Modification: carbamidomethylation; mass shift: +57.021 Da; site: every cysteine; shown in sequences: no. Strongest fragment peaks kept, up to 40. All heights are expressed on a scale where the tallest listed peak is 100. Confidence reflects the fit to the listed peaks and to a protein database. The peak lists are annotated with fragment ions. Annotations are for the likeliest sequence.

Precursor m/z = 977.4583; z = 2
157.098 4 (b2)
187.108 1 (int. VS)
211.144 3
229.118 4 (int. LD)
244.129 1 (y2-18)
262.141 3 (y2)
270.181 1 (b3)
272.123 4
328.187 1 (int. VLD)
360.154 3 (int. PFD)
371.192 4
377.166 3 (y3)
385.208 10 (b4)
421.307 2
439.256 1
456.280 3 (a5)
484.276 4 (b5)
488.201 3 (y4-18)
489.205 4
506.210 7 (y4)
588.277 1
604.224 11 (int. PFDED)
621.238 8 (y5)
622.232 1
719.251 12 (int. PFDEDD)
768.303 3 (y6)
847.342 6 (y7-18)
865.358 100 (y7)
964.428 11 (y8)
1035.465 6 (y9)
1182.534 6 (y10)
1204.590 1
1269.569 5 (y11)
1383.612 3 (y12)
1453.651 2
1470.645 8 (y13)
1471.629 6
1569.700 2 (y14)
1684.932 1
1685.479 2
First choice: GVLDVSNSFAVPFDEDDK, probability 99%
Elemental formula: C86H128N20O32
Theoretical neutral mass: 1952.9004 Da
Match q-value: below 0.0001
Protein: 26S proteasome non-ATPase regulatory subunit 7 (Rpn8, P26270)
Protein's organism: Drosophila melanogaster
Residues the ladder does not order: G1-V2, D17-K18

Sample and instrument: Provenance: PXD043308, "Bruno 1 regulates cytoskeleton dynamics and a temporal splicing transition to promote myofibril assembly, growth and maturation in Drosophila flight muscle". The sample material stems from Drosophila melanogaster. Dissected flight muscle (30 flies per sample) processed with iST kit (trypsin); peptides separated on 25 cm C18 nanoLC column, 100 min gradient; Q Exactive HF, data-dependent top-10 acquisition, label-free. Experimental condition: material: flight muscle. Proteins were proteolysed with trypsin. The instrument in this experiment was Q Exactive HF; ions were fragmented by HCD.